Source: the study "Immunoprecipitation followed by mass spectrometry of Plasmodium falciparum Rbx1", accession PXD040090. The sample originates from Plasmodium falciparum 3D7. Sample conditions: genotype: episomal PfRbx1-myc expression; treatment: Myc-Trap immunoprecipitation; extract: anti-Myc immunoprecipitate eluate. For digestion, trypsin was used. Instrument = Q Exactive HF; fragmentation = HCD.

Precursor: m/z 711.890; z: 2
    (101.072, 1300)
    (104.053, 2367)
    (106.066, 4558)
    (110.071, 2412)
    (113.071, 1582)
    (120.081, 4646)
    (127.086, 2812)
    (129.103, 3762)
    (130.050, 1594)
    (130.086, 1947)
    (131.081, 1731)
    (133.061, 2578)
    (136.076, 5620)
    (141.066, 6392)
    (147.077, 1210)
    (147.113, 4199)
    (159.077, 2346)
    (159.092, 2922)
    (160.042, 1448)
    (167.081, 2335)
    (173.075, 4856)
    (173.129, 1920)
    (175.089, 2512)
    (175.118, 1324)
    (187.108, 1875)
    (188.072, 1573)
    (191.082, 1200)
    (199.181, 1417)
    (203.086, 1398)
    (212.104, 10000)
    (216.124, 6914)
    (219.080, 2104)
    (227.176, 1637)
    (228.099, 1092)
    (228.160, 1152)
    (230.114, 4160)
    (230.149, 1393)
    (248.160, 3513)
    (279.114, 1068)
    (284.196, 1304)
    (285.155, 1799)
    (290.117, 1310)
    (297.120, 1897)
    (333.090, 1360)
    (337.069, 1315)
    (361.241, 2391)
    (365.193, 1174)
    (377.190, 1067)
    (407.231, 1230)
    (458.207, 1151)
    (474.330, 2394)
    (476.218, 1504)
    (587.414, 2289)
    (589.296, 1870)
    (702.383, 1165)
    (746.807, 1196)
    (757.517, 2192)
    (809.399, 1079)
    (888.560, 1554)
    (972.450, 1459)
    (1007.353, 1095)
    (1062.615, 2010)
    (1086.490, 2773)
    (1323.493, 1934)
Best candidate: GTAMSSMAVLLLTK (99%)
PTMs: none | Elemental formula: C61H111N15O19S2 | Share of listed intensity explained: 38% | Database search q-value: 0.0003 | Protein's organism: Plasmodium falciparum
Marked peaks: {"104.053": "Imm-M", "129.103": "y1-H2O", "130.086": "y1-NH3", "131.081": "a2", "141.066": "b2-H2O", "147.113": "y1", "159.077": "b2", "212.104": "b3-H2O", "230.114": "b3", "230.149": "y2-H2O", "248.160": "y2", "284.196": "int AVL", "290.117": "int AMS", "361.241": "y3", "474.330": "y4", "587.414": "y5", "757.517": "y7", "888.560": "y8", "1062.615": "y10"}